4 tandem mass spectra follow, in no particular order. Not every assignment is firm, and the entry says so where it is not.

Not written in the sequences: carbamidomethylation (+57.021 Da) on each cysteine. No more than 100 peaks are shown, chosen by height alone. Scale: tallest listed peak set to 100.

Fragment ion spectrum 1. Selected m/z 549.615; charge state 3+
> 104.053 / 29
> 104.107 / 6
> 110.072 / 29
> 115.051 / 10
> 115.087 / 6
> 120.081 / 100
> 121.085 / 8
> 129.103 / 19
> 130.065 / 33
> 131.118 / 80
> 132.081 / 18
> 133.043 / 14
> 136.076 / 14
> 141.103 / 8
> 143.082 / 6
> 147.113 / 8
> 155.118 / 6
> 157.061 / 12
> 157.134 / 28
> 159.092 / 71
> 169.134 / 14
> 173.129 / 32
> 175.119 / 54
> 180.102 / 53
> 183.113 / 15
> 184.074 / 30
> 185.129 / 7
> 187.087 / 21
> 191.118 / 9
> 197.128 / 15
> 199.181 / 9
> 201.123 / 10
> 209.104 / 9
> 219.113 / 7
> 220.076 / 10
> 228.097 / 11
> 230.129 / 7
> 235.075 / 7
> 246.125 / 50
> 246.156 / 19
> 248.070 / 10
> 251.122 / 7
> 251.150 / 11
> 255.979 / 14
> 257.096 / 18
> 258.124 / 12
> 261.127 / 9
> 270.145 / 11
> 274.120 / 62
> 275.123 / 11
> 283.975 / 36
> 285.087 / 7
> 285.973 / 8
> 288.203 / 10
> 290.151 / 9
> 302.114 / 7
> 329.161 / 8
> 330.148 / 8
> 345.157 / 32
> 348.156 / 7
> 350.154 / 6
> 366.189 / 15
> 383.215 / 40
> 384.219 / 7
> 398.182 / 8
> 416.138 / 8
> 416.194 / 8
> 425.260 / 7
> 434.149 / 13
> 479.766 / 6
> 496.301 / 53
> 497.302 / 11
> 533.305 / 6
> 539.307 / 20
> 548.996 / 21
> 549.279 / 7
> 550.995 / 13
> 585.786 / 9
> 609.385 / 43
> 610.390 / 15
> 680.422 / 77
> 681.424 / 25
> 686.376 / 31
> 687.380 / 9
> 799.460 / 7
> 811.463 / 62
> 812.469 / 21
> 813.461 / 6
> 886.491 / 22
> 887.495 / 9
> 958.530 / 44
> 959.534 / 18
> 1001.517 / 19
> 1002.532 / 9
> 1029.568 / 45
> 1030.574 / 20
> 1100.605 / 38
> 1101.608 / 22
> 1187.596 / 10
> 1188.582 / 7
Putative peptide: LCSWAAFMALLHAR - confident
Organism: Neurospora crassa
Matched peaks: imm. M = 104.053; imm. H = 110.072; internal AA-CO = 115.087; imm. F = 120.081; imm. F M+1 = 121.085; imm. C(cam) = 133.043; internal AA = 143.082; internal AL-CO = 157.134; imm. W = 159.092; y1 = 175.119; internal AL = 185.129; internal AF-CO = 191.118; internal HA = 209.104; internal AF = 219.113; internal CS-CO = 220.076; internal WA-CO = 230.129; a2 = 246.125; y2 = 246.156; internal CS = 248.070; internal LH = 251.150; internal WA = 258.124; b2 = 274.120; b2 M+1 = 275.123; internal AAF = 290.151; internal WAA = 329.161; internal SWA = 345.157; internal AFM = 350.154; y3-NH3 = 366.189; y3 = 383.215; y3 M+1 = 384.219; internal CSW-H2O = 416.138; internal SWAA = 416.194; internal CSW = 434.149; y8 2+ = 479.766; y4 = 496.301; y4 M+1 = 497.302; y5 = 609.385; y5 M+1 = 610.390; y6 = 680.422; y6 M+1 = 681.424; y7 = 811.463; y7 M+1 = 812.469; y8 = 958.530; y8 M+1 = 959.534; y9 = 1029.568; y9 M+1 = 1030.574; y10 = 1100.605; y10 M+1 = 1101.608

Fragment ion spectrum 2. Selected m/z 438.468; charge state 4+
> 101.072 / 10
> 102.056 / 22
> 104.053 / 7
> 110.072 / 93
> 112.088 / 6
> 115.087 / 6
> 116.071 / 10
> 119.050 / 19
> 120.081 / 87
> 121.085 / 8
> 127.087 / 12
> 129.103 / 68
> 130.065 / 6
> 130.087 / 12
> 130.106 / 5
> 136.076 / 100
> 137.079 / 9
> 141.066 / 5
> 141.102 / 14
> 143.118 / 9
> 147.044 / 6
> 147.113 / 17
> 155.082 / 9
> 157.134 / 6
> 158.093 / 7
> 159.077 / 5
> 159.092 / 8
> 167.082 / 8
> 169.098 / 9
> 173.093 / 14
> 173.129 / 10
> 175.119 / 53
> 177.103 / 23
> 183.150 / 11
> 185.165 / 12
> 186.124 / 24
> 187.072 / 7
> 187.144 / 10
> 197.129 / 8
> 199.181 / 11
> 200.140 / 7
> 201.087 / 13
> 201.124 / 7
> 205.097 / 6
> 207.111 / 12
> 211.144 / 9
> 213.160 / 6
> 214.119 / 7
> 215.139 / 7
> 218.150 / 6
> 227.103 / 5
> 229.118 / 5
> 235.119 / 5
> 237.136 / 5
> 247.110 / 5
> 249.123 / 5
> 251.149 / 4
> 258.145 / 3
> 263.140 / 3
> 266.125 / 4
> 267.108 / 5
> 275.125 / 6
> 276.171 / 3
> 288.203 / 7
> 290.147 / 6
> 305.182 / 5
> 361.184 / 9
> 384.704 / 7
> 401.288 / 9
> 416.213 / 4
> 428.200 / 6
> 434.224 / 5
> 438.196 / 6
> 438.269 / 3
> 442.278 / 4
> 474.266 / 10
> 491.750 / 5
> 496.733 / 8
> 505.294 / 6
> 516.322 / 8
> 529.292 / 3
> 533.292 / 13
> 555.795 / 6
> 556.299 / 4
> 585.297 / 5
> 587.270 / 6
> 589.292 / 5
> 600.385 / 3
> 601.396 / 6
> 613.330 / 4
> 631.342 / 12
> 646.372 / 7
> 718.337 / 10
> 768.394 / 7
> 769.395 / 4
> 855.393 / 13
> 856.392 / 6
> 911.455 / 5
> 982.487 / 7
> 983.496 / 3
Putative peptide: NVGFELVHHEDLADR - confident
Organism: Neurospora crassa
Matched peaks: imm. E = 102.056; imm. H = 110.072; imm. R-NH3 = 112.088; imm. F = 120.081; imm. F M+1 = 121.085; y1-NH3 = 158.093; y1 = 175.119; a2 = 186.124; b2 = 214.119; y2 = 290.147; y3 = 361.184; y7 2+ = 428.200; y4 = 474.266; y8 2+ = 496.733; y5 = 589.292; y6 = 718.337; y7 = 855.393; y7 M+1 = 856.392

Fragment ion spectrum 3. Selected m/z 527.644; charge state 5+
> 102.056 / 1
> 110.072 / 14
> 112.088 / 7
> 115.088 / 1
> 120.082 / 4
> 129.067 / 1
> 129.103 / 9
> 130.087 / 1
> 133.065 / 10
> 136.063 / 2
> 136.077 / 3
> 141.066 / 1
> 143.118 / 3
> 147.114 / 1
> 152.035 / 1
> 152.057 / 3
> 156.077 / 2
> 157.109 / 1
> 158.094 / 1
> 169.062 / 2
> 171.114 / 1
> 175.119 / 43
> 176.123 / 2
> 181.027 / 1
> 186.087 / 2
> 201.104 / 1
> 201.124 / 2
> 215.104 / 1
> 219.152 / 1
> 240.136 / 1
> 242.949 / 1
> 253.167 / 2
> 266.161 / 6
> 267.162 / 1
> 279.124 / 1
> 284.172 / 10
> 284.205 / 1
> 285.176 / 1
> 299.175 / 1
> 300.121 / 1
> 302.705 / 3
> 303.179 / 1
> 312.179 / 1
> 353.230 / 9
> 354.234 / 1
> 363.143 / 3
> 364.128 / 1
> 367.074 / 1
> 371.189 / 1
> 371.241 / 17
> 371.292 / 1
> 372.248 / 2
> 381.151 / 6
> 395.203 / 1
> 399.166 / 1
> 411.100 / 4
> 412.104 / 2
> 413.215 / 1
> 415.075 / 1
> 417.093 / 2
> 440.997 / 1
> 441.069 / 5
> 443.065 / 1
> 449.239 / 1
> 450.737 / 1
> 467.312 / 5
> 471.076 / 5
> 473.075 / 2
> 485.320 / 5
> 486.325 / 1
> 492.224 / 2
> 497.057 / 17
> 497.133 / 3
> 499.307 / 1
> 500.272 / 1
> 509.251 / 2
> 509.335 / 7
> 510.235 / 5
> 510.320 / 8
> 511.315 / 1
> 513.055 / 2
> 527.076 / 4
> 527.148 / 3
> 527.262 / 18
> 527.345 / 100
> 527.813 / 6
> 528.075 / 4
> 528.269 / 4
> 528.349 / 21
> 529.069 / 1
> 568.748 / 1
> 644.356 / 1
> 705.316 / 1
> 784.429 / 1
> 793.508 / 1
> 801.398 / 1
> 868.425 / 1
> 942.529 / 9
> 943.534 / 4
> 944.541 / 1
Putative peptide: GQAVFSAHEAQS[+79.9663]PTGSVVSHQHHR - leaning; GQAVFSAHEAQSPTGS[+79.9663]VVSHQHHR - doubtful; GQAVFS[+79.9663]AHEAQSPTGSVVSHQHHR - doubtful; GQAVFSAHEAQSPT[+79.9663]GSVVSHQHHR - doubtful
These differ only in where the modification sits.
Organism: Neurospora crassa
Matched peaks under the best match: imm. E = 102.056; imm. H = 110.072; imm. R-NH3 = 112.088; imm. F = 120.082; y1-H2O = 157.109; a2 = 158.094; b2-NH3 = 169.062; y1 = 175.119; y1 M+1 = 176.123; b2 = 186.087; internal QAV = 299.175; y2 = 312.179; y3 = 449.239; y7 2+ = 450.737; y8 2+ = 500.272; y6 = 801.398; b18-H3PO4 2+ = 868.425

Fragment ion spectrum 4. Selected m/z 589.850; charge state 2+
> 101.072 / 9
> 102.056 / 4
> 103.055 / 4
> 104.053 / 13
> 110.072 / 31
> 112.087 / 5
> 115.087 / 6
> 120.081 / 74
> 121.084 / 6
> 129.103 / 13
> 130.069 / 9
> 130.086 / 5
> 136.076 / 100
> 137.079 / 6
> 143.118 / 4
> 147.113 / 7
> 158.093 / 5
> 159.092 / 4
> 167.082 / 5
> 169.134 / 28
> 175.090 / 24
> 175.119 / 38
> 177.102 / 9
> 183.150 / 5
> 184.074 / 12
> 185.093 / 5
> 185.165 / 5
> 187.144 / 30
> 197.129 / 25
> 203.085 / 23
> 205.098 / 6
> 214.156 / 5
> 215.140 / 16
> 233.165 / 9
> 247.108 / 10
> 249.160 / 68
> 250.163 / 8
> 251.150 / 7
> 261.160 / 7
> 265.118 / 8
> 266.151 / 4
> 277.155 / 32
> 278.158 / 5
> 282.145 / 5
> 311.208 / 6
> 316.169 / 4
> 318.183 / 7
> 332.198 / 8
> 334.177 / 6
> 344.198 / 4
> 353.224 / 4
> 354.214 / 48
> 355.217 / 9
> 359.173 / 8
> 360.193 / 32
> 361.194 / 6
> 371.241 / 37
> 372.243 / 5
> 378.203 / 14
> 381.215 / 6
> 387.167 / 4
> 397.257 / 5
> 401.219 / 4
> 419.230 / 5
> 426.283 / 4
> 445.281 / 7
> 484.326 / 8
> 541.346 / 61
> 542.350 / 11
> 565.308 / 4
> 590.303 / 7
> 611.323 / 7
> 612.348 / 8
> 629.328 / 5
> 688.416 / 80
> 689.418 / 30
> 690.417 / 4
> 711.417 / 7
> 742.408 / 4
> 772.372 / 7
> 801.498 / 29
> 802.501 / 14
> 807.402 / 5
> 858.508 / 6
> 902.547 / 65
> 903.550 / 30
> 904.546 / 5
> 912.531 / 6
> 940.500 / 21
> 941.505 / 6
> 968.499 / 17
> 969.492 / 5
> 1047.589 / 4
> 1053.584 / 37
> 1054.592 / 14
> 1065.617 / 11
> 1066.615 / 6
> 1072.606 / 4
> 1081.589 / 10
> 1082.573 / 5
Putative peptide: IYTLFGIPVR - confident
Organism: Neurospora crassa
Matched peaks: imm. R-NH3 = 112.087; imm. F = 120.081; imm. F M+1 = 121.084; imm. Y = 136.076; imm. Y M+1 = 137.079; y1-NH3 = 158.093; internal PV-CO = 169.134; y1 = 175.119; internal FG-CO = 177.102; internal TL-CO = 187.144; internal PV = 197.129; internal FG = 205.098; internal TL = 215.140; internal LF-CO = 233.165; internal YT-H2O = 247.108; a2 = 249.160; a2 M+1 = 250.163; internal LF = 261.160; internal YT = 265.118; b2 = 277.155; b2 M+1 = 278.158; internal LFG = 318.183; y3-NH3 = 354.214; y3-NH3 M+1 = 355.217; b3-H2O = 360.193; b3-H2O M+1 = 361.194; y3 = 371.241; y3 M+1 = 372.243; b3 = 378.203; internal TLFG = 419.230; y4 = 484.326; y5 = 541.346; y5 M+1 = 542.350; y6 = 688.416; y6 M+1 = 689.418; y6 M+2 = 690.417; y7 = 801.498; y7 M+1 = 802.501; y8 = 902.547; y8 M+1 = 903.550; y8 M+2 = 904.546; y9 = 1065.617; y9 M+1 = 1066.615

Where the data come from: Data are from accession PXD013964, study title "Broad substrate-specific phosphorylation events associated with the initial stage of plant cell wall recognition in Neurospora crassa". Species: Neurospora crassa. Enzyme: trypsin. Recorded on Q Exactive.